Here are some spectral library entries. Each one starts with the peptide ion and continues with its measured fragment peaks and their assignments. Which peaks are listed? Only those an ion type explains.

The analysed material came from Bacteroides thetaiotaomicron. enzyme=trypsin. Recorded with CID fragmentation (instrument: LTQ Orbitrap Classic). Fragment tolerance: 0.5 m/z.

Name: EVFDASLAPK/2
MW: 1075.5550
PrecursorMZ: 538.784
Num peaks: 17
201.1 7 a2
211.1 6 b2-H2O
226.2 9 y2-H2O
244.2 90 y2
315.3 72 y3
424.9 74 y8++
428.4 17 y4
515.4 100 y5
516.3 6 y5 M+1
530.0 58 precursor-H2O++
544.2 36 b5-H2O
586.5 38 y6
631.5 13 b6-H2O
701.4 44 y7
762.4 8 b7
833.5 13 b8
848.6 55 y8
Confidence in the match: secure

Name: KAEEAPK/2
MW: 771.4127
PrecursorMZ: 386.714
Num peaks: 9
129.1 35 y1-H2O
147.2 8 y1
244.2 14 y2
315.3 24 y3
458.3 10 b4
529.4 12 b5
573.4 24 y5
644.4 100 y6
645.4 23 y6 M+1
Confidence in the match: secure

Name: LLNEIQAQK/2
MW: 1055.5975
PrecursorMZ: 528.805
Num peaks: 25
199.1 11 a2
227.3 14 b2
275.3 2 y2
328.3 5 y3-H2O
346.3 15 y3
415.8 13 y7++
453.3 4 b4-NH3
457.3 4 y4-NH3
470.3 10 b4
474.3 21 y4
475.4 2 y4 M+1
520.2 38 precursor-H2O++
566.4 3 b5-NH3
587.4 22 y5
694.4 4 b6-NH3
711.3 10 b6
716.4 15 y6
765.5 3 b7-NH3
782.4 4 b7
813.5 6 y7-NH3
830.5 100 y7
831.5 8 y7 M+1
893.5 5 b8-NH3
910.5 12 b8
911.5 5 b8 M+1
Confidence in the match: secure

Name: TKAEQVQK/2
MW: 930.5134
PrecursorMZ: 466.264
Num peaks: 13
147.0 12 y1
230.3 17 b2
275.2 25 y2
413.3 4 b4-NH3
416.1 17 y7++
430.3 22 b4
457.2 27 precursor-H2O++
558.4 7 b5
631.4 18 y5
640.4 3 b6-NH3
702.4 100 y6
703.5 41 y6 M+1
785.5 7 b7
Confidence in the match: secure

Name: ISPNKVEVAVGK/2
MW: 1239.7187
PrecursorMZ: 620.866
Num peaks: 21
204.2 2 y2
303.3 1 y3
374.4 2 y4
473.4 3 y5
512.2 10 a5 or y10-H2O++
521.1 100 y10++
555.5 3 y11-H2O++
564.5 19 y11++
602.5 9 y6
611.9 67 precursor-H2O++
639.5 1 b6
701.4 7 y7
702.6 1 y7 M+1
768.5 2 b7
829.6 3 y8
867.5 2 b8
938.6 2 b9
1037.6 5 b10
1038.7 2 b10 M+1
1040.7 7 y10
1041.7 2 y10 M+1
Confidence in the match: secure

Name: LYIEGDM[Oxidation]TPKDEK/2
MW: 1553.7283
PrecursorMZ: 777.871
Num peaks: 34
249.2 9 a2
258.2 22 y2-H2O
276.2 25 y2
390.2 7 b3
391.3 15 y3
491.4 5 a4
519.1 18 y4 or b4
598.4 9 y5-H2O
616.4 48 y5
617.4 8 y5 M+1
640.0 87 y11++
673.3 5 b6-H2O
691.3 26 b6
717.4 17 y6
721.5 18 y12++
768.9 74 precursor-H2O++
846.5 8 y7-H2O
864.5 61 y7
865.6 16 y7 M+1
921.4 12 b8-H2O
939.4 13 b8
979.5 12 y8
1036.5 71 y9
1037.5 19 y9 M+1
1147.4 18 y10-H2O or b10-NH3
1164.7 10 b10
1165.6 46 y10
1166.6 13 y10 M+1
1262.6 8 b11-NH3
1278.8 29 y11
1279.6 100 b11
1280.6 41 b11 M+1
1408.6 18 b12
1409.6 9 b12 M+1
Confidence in the match: secure